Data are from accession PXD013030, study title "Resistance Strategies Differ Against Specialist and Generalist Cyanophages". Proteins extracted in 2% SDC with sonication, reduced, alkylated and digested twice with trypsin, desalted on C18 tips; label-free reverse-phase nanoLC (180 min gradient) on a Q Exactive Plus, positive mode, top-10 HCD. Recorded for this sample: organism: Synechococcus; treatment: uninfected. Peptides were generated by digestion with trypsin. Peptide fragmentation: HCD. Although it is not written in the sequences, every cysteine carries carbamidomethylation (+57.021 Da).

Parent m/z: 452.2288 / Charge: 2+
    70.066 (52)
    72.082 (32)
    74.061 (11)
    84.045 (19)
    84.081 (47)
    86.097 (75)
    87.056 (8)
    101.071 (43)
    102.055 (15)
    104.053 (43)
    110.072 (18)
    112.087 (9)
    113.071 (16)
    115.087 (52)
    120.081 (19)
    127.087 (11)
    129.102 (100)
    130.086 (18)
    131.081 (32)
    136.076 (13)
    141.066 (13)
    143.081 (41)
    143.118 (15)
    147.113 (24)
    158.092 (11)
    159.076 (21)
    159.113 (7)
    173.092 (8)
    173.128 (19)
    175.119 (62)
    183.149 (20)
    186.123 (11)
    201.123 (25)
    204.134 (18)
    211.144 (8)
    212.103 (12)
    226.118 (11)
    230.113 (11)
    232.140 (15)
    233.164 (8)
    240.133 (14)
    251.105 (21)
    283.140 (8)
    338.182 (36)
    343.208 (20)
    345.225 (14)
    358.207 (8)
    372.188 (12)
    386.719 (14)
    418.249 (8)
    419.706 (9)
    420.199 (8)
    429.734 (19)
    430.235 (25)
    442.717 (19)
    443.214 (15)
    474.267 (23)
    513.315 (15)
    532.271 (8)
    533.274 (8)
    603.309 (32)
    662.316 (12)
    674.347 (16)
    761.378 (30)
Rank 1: AASAEELGR
Assignment confidence: 99%
Modified residues: none
Formula: C36H62N12O15
Intensity explained: 34%
Backbone bonds with an ion: 7 of 8
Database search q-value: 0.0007
Residues the ladder does not order: none
Annotation:
m/z 84.045: imm E-H2O
m/z 86.097: imm L/I
m/z 102.055: imm E
m/z 112.087: imm R-NH3
m/z 115.087: a(2)
m/z 143.081: b(2)
m/z 158.092: y(1)-NH3
m/z 175.119: y(1)
m/z 212.103: b(3)-H2O
m/z 230.113: b(3)
m/z 232.140: y(2)
m/z 283.140: b(4)-H2O
m/z 345.225: y(3)
m/z 372.188: y(7)-H2O²⁺
m/z 443.214: internal AEEL
m/z 474.267: y(4)
m/z 603.309: y(5)
m/z 674.347: y(6)
m/z 761.378: y(7)